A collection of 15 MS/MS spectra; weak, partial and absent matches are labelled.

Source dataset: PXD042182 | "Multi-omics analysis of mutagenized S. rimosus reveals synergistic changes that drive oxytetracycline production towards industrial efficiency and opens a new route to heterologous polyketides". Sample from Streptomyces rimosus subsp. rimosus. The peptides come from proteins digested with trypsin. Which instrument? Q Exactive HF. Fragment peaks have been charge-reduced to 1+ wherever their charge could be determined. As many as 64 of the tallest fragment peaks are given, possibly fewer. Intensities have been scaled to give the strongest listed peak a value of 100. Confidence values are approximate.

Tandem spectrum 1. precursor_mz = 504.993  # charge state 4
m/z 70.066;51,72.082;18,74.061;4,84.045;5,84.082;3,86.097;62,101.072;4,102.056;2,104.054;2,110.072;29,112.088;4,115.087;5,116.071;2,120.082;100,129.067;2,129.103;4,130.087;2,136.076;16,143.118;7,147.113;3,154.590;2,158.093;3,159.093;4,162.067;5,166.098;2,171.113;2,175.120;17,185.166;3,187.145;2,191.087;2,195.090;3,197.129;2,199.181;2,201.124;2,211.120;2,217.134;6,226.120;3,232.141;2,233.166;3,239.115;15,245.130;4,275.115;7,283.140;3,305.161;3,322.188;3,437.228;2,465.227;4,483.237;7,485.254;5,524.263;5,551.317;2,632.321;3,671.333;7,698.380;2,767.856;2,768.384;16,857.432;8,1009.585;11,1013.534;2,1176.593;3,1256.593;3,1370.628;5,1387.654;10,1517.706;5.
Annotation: y1 +R = 175.120 | y2 +F = 322.188 | y3 +Y = 485.254 | y4 +F = 632.321 | y6 +PQ = 857.432 | y7 +R = 1013.534 | y8 +Y = 1176.593 | y10 +NN[Ammonia-loss] = 1387.654 | b2 +HT = 239.115 | b4 +PF = 483.237 | y1-NH3 = 158.093 | y2-NH3 = 305.161 | y9-NH3 = 1256.593 | y10-NH3 = 1370.628 | y11-NH3 = 1517.706 | b4-H2O = 465.227 | a2 = 211.120 | internal-PF-CO = 217.134 | internal-PQ = 226.120 | internal-PF = 245.130 | Imm-P = 70.066 | Imm-T = 74.061 | Imm-Q-NH3 = 84.045 | Imm-Q = 101.072 | Imm-H = 110.072 | Imm-R-NH3 = 112.088 | Imm-F = 120.082 | Imm-Y = 136.076
Shortlist:
  HTPFFNN[Ammonia-loss]YRPQFYFR (moderate)
  HTPFFN[Ammonia-loss]NYRPQFYFR (very low)
The site of the modification is ambiguous.

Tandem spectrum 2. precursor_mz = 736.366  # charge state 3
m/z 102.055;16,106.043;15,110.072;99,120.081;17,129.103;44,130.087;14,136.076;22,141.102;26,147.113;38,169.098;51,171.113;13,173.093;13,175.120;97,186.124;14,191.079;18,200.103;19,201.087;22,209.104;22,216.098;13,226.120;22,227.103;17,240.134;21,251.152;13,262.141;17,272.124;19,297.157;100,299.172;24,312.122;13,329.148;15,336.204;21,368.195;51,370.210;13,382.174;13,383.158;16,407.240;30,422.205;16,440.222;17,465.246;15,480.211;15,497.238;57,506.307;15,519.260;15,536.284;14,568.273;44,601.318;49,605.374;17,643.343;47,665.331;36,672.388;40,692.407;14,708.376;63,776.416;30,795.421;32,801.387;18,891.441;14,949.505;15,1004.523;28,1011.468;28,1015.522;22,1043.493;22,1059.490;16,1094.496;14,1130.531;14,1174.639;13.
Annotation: y1 +K = 147.113 | y2 +D = 262.141 | y5 +PEI = 601.318 | y9 = 1011.468 | b3 +VVH = 336.204 | b4 +A = 407.240 | b5 +V = 506.307 | b6 +V = 605.374 | b7 +S = 692.407 | b9 +QE = 949.505 | y1-H2O = 129.103 | y1-NH3 = 130.087 | y9-H2O^2 = 497.238 | Imm-E = 102.055 | Imm-H = 110.072
Shortlist:
  VVHAVVSQEVM[Oxidation]TDGHPEIDK with an M+1 precursor (very high)
Protein: Flavin reductase like domain protein (SRIMR7_36405, A0ABY3ZCY3); Order not fixed by the main ion series: V1-H3, Q8-E9, V10-M11, T12-H15, P16-I18

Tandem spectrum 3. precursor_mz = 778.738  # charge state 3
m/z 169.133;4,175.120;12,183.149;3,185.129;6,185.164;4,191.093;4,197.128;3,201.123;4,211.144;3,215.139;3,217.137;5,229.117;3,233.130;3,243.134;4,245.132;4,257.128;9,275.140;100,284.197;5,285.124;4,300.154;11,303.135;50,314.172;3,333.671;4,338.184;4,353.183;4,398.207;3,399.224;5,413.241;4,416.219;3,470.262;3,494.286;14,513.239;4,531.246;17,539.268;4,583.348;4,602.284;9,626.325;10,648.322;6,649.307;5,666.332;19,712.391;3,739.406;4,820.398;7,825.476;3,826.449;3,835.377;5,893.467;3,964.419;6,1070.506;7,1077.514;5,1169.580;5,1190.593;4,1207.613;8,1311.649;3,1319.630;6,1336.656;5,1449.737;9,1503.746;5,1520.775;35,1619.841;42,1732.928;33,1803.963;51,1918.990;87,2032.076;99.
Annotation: y1 +R = 175.120 | y2 +Y = 338.184 | y3 +R = 494.286 | y5 +GD = 666.332 | y5^2 = 333.671 | y10 = 1207.613 | y11 +E = 1336.656 | y12 +L = 1449.737 | y13 +A = 1520.775 | y14 +V = 1619.841 | y15 +L = 1732.928 | y16 +A = 1803.963 | y17 +D = 1918.990 | y18 +L = 2032.076 | b2 +[Delta:H(2)C(2)]-EF = 303.135 | b3 +L = 416.219 | b4 +D = 531.246 | b5 +A = 602.284 | y5-H2O = 648.322 | y5-NH3 = 649.307 | y7-NH3 = 835.377 | y8-NH3 = 964.419 | y10-NH3 = 1190.593 | y11-NH3 = 1319.630 | y13-NH3 = 1503.746 | b2-H2O = 285.124 | b3-H2O = 398.207 | b4-H2O = 513.239 | a2 = 275.140 | internal-AL = 185.129 | internal-LD-CO = 201.123 | internal-LE-CO = 215.139 | internal-LD = 229.117 | internal-LE = 243.134 | internal-ALV = 284.197 | internal-LDA = 300.154 | internal-ALE = 314.172 | internal-DALV = 399.224 | internal-LDAL = 413.241
Shortlist:
  [Delta:H(2)C(2)]-EFLDALVALELLEADGDRYR (high)
Protein: Demethylspheroidene O-methyltransferase (crtF1, A0ABY3YU44); Order not fixed by the main ion series: E1-F2, L11-D15, G16-D17

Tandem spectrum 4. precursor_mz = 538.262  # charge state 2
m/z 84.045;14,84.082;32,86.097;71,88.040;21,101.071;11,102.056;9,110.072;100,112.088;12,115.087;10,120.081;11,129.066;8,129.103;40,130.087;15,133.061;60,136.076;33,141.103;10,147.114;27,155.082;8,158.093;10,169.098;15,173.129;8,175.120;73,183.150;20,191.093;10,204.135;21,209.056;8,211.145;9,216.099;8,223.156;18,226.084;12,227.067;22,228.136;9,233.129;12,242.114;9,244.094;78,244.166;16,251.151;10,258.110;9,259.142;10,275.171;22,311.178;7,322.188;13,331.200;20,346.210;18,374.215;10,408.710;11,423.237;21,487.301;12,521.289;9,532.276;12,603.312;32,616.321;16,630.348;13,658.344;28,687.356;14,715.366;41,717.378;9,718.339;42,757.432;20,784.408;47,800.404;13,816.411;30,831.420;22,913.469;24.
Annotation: y1 +K = 147.114 | y2 +G = 204.135 | y3 +A = 275.171 | y4 +A = 346.210 | y6 +GE = 532.276 | y7 +A = 603.312 | y8 +D = 718.339 | y9 +L = 831.420 | b2 +DQ = 244.094 | y1-H2O = 129.103 | y1-NH3 = 130.087 | b2-H2O = 226.084 | b2-NH3 = 227.067 | a1 = 88.040 | a2 = 216.099 | internal-AGE = 258.110 | Imm-E-H2O = 84.045 | Imm-K-NH3 = 84.082 | Imm-L/I = 86.097 | Imm-Q = 101.071 | Imm-E = 102.056
Shortlist:
  DQLDAGEAAGK with an M+1 precursor (high)
Protein: DNA primase (SRIMR7_32500, A0ABY3Z9P8); Order not fixed by the main ion series: D1-Q2, G6-E7

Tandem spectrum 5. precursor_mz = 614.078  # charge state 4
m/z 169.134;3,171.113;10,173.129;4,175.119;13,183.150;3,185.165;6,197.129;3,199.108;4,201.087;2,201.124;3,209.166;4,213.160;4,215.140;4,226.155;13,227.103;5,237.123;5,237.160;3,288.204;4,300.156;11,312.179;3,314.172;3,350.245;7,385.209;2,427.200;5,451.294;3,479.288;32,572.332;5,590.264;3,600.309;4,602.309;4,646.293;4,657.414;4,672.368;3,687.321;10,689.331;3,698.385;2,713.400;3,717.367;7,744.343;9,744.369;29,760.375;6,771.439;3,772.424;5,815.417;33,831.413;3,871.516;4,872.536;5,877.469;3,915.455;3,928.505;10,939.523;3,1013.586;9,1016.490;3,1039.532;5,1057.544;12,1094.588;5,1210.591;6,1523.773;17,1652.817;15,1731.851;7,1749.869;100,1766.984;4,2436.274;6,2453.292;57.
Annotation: y1 +R = 175.119 | y4 +YHD = 590.264 | y5 +P = 687.321 | y6 +G = 744.343 | y14 = 1523.773 | y15 +E = 1652.817 | y16 +P = 1749.869 | b2 +[Delta:H(2)C(2)]-PL = 237.160 | b3 +L = 350.245 | b4 +E = 479.288 | b17 = 1766.984 | y16-H2O = 1731.851 | a2 = 209.166 | a4 = 451.294 | prec = 2453.292 | internal-EP-CO = 199.108 | internal-EA = 201.087 | internal-PK = 226.155 | internal-EP = 227.103 | internal-EAL = 314.172
Shortlist:
  [Delta:H(2)C(2)]-PLLEPKPEALRPAAAEGPYHDR (high)
Protein: D-lactate dehydrogenase (cytochrome) (SRIMR7_04535, A0ABY3YUR1); Order not fixed by the main ion series: P1-L2, P5-K6, A9-E16, Y19-D21

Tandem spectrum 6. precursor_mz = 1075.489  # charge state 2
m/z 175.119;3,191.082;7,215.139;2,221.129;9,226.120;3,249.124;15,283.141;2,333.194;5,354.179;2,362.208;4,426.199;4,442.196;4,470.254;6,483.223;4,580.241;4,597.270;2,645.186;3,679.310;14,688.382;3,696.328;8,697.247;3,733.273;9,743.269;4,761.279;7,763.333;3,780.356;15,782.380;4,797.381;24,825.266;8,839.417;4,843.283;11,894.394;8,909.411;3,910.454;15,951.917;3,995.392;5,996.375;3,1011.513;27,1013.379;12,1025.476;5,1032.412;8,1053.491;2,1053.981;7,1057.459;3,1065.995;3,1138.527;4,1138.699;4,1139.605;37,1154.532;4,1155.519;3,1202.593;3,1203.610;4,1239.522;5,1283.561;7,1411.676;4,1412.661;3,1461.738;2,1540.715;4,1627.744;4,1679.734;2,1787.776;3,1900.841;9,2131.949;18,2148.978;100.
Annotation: y2 +WK = 333.194 | y3 +H = 470.254 | y6 +PTN = 782.380 | y7 +G = 839.417 | y8 +A = 910.454 | y9 +D = 1025.476 | y10 +E = 1154.532 | y11 +E = 1283.561 | y12 +K = 1411.676 | y13 +E = 1540.715 | y14 +S = 1627.744 | y15 +C[Carbamidomethyl] = 1787.776 | y15^2 = 894.394 | y16 +I = 1900.841 | b2 +TF = 249.124 | b3 +I = 362.208 | b10 = 1239.522 | b15 = 1679.734 | a2 = 221.129 | prec-H2O^2 = 1065.995 | prec = 2148.978 | internal-AGP = 226.120
Shortlist:
  TFIC[Carbamidomethyl]SEKEEDAGPTNHWK with an M+1 precursor (very high)
Protein: Phosphoenolpyruvate carboxykinase [GTP] (pckG, A0ABY3YZD8); Order not fixed by the main ion series: T1-F2, P13-N15, W17-K18

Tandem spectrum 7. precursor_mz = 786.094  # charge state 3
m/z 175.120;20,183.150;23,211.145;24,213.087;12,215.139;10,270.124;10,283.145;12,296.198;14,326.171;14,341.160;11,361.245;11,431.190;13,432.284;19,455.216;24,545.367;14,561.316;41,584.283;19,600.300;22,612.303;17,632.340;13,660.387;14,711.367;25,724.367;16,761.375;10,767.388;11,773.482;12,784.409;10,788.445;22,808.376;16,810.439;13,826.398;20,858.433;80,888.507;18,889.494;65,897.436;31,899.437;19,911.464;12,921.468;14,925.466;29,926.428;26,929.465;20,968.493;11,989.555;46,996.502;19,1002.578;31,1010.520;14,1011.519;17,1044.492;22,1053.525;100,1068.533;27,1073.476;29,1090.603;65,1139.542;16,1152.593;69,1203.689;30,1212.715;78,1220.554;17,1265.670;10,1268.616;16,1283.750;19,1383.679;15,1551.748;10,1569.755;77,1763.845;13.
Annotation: y3 +TIK = 361.245 | y4 +A = 432.284 | y5 +I = 545.367 | y7 +DI = 773.482 | y8 +D = 888.507 | y9 +T = 989.555 | y10 +T = 1090.603 | y11 +L = 1203.689 | b6 = 600.300 | b8 +PL = 810.439 | b9 +D = 925.466 | b10 +A = 996.502 | b11 +G = 1053.525 | b12 +V = 1152.593 | b13 +L = 1265.670 | internal-PLD = 326.171 | internal-DEPL = 455.216
Shortlist:
  KLGGDEPLDAGVLTTDDIIATIK with an M+1 precursor (very high)
Protein: DNA-directed RNA polymerase subunit beta (rpoB, A0ABY3Z409); Order not fixed by the main ion series: K1-E6, P7-L8, D17-I18, T21-K23

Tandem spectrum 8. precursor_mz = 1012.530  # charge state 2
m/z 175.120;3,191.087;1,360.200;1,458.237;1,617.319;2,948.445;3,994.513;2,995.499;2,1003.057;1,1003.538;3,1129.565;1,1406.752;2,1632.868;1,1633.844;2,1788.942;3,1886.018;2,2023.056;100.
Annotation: y1 +R = 175.120 | y13 = 1406.752 | y15 +PE = 1632.868 | y16 +R = 1788.942 | y17 +P = 1886.018 | b5 = 617.319 | prec-NH3^2 = 1003.538 | prec = 2023.056
Shortlist:
  HPRPEPGAASLYQTVPFR with an M+1 precursor (high)
Protein: Methionine synthase (metH, A0ABY3Z9Q1); Order not fixed by the main ion series: P4-E5, P6-F17

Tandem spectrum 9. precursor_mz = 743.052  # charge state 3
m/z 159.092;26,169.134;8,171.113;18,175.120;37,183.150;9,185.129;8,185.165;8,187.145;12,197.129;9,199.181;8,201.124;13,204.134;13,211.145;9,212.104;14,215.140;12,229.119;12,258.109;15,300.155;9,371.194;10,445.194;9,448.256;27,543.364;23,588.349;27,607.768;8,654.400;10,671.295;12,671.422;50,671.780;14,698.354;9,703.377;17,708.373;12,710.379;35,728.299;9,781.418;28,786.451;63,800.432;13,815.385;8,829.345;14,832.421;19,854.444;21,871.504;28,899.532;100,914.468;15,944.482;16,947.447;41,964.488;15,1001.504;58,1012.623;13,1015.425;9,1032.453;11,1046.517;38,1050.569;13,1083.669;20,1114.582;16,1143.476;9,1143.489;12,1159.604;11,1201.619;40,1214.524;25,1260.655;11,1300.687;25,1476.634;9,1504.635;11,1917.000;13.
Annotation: y1 +R = 175.120 | y5 = 543.364 | y6 +Q = 671.422 | y7 +D = 786.451 | y8 +L = 899.532 | y9 +I = 1012.623 | y10 +A = 1083.669 | b6 = 728.299 | b7 +T = 829.345 | b8 +W = 1015.425 | b9 +Q = 1143.489 | b10 +A = 1214.524 | b10^2 = 607.768 | y6-NH3 = 654.400 | Imm-W = 159.092
Shortlist:
  FEDQHATWQAILDQGVLVR with an M+1 precursor (very high)
Protein: Histidinol-phosphate aminotransferase (hisC, A0ABY3Z8B8); Order not fixed by the main ion series: F1-A6, G15-V18

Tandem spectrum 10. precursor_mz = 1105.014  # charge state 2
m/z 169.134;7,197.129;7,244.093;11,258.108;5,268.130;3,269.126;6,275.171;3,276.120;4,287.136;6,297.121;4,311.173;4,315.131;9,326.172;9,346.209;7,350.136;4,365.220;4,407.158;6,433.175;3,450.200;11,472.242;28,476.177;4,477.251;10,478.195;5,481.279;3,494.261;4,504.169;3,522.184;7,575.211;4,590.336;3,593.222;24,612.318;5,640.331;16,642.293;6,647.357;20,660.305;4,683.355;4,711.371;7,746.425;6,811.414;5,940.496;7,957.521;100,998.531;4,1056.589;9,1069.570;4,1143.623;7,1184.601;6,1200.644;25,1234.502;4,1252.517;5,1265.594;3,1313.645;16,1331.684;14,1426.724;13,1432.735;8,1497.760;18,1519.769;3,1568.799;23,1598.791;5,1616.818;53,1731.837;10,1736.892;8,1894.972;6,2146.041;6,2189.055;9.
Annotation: y2 +QK = 275.171 | y3 +A = 346.209 | y4 +M = 477.251 | y5 +L = 590.336 | y6 +G = 647.357 | y7 +V = 746.425 | y9 +PN = 957.521 | y10 +V = 1056.589 | y11 +S = 1143.623 | y12 +G = 1200.644 | y13 +M = 1331.684 | y14 +T = 1432.735 | y15 +S = 1519.769 | y16 +P = 1616.818 | y17 +D = 1731.837 | b3 +AN[Deamidated]G = 244.093 | b4 +A = 315.131 | b5 +Y = 478.195 | b6 +D = 593.222 | b13 = 1252.517 | y9-NH3 = 940.496 | b4-H2O = 297.121 | b6-H2O = 575.211 | b13-H2O = 1234.502 | a4 = 287.136 | a5 = 450.200 | internal-VP-CO = 169.134 | internal-VP = 197.129 | internal-VPN = 311.173 | internal-AYD = 350.136 | internal-N[Deamidated]GAY = 407.158 | internal-PNVGL = 481.279 | internal-PNVGLM = 612.318
Shortlist:
  AN[Deamidated]GAYDPSTMGSVPNVGLMAQK (high)
Protein: Isocitrate dehydrogenase [NADP] (icd2, A0ABY3ZAJ5); Order not fixed by the main ion series: A1-G3, P14-N15, Q21-K22

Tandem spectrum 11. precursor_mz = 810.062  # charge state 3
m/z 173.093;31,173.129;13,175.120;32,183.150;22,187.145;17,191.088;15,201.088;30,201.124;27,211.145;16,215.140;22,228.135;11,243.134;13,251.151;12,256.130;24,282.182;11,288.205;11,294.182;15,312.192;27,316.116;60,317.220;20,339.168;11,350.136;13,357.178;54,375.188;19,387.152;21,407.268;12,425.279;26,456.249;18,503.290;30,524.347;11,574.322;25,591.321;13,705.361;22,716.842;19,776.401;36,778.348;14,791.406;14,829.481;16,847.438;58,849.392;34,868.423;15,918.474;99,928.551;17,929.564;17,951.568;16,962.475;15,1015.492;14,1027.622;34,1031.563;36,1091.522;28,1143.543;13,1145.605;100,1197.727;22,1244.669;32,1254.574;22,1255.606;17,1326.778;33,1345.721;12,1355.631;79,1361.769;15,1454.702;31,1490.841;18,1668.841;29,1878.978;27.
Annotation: y4 = 503.290 | y6 +C[Carbamidomethyl]D = 778.348 | y7 +A = 849.392 | y8 +I = 962.475 | y9 +E = 1091.522 | y10 +Y = 1254.574 | y11 +T = 1355.631 | y12 +V = 1454.702 | y14 +TL = 1668.841 | y16 +PI = 1878.978 | b2 +AE = 201.088 | b3 +D = 316.116 | b4 +A = 387.152 | a2 = 173.093 | internal-PIT-H2O = 294.182 | internal-PIT = 312.192 | internal-DAY = 350.136 | internal-PITL = 425.279 | internal-PITLV = 524.347
Shortlist:
  AEDAYPITLVTYEIAC[Carbamidomethyl]DK[Carbamidomethyl]GNK (moderate)
  AEDAYPITLVTYEIAC[Carbamidomethyl]DKGNK[Carbamidomethyl] (very low)
The site of the modification is ambiguous.

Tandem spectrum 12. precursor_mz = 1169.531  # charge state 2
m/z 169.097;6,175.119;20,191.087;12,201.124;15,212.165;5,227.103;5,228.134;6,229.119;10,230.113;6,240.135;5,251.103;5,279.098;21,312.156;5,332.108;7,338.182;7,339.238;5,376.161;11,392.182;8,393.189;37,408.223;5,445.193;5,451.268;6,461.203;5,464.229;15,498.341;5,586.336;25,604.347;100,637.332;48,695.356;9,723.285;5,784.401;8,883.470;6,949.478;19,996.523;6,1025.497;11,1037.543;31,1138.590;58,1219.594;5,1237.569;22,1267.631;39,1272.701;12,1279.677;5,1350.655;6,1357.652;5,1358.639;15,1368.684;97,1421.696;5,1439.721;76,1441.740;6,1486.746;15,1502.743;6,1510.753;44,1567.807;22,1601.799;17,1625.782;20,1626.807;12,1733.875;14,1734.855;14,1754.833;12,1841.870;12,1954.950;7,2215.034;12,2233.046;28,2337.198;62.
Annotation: y1 +R = 175.119 | y5 = 637.332 | y9 = 1025.497 | y11 +PN[Deamidated] = 1237.569
Shortlist:
  DPGTLSQDTWPN[Deamidated]GTTEDSLFR (very low)
  GGVMC[Carbamidomethyl]PSYRATGEEEHSTRGR with an M+1 precursor (very low)
The evidence is split between these peptides.

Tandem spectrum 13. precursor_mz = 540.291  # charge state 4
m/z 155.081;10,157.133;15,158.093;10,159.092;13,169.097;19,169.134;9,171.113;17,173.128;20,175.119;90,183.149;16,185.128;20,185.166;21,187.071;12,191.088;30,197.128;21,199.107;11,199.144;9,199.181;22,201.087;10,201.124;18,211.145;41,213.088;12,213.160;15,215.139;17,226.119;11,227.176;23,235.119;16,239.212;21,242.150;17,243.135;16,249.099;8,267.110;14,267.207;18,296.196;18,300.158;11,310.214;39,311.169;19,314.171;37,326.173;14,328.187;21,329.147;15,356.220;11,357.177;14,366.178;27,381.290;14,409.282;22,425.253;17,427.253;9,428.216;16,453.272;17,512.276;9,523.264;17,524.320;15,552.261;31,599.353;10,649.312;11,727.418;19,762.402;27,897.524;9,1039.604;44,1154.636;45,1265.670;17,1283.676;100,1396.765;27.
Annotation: y1 +R = 175.119 | y5 = 599.353 | y9 = 1039.604 | y10 +N[Deamidated] = 1154.636 | y11 +E = 1283.676 | y12 +I = 1396.765 | b2 +EH = 267.110 | b3 +V = 366.178 | b4 +W = 552.261 | b5 +P = 649.312 | b6 +L = 762.402 | y1-NH3 = 158.093 | y11-H2O = 1265.670 | b2-H2O = 249.099 | internal-PIV = 310.214 | internal-IVD = 328.187 | internal-LIE = 356.220 | internal-PLIE = 453.272 | Imm-W = 159.092
Shortlist:
  EHVWPLIEN[Deamidated]GQVRPIVDR (very high)
Protein: Phthiocerol synthesis polyketide synthase type I PpsC (ppsC1, A0ABY3Z7M3); Order not fixed by the main ion series: E1-H2, G10-R13, P14-D17

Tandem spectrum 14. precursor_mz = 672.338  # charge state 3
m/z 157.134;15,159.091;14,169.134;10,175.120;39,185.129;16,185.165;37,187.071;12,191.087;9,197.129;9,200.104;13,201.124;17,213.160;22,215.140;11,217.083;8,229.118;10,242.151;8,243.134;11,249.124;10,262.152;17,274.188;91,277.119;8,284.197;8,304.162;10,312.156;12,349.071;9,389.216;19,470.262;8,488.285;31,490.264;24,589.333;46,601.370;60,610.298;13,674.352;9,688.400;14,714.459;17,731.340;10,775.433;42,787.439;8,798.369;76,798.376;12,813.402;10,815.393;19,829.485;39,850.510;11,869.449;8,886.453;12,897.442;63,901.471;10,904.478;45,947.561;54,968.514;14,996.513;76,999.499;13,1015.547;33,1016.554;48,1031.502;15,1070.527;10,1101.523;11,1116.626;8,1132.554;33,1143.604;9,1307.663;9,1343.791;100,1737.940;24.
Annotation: y1 +R = 175.120 | y2 +V = 274.188 | y3 +D = 389.216 | y4 +V = 488.285 | y5 +L = 601.370 | y6 +I = 714.459 | y7 +D = 829.485 | y9 +GE = 1015.547 | y10 +Q = 1143.604 | b3 +AAG = 200.104
Shortlist:
  AAGTSLN[Deamidated]GQAQGEDILVDVR (high)
Protein: D-lactate dehydrogenase (cytochrome) (SRIMR7_04535, A0ABY3YUR1); Order not fixed by the main ion series: A1-G3, T4-A10, G12-E13

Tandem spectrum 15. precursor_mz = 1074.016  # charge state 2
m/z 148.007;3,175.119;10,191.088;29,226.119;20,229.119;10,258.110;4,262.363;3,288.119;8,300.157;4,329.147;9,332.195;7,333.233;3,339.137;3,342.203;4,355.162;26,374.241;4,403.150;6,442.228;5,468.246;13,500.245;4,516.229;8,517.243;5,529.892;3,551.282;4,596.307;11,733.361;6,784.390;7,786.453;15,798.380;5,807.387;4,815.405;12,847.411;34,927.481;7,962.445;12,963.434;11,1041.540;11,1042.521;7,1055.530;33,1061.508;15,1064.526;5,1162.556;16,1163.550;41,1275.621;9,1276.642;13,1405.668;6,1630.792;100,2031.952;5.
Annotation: y5 = 596.307 | y6 +H = 733.361 | y8 +GG = 847.411 | y9 +D = 962.445 | y10 +V = 1061.508 | y11 +T = 1162.556 | y12 +I = 1275.621 | y15^2 +PQE = 815.405 | y19 = 2031.952 | b2 +LD = 229.119 | b5 +TGE = 516.229 | internal-TGE = 288.119 | internal-VDGG = 329.147 | internal-EPQ = 355.162 | internal-DTGE = 403.150 | internal-PQEI = 468.246 | y11 isotope = 1163.550
Shortlist:
  LDTGEPQEITVDGGHSQSFK with an M+2 precursor (very high)
Protein: Secreted protein (SRIMR7_19635, A0ABY3Z7E8); Order not fixed by the main ion series: T3-E5, P6-E8, S16-K20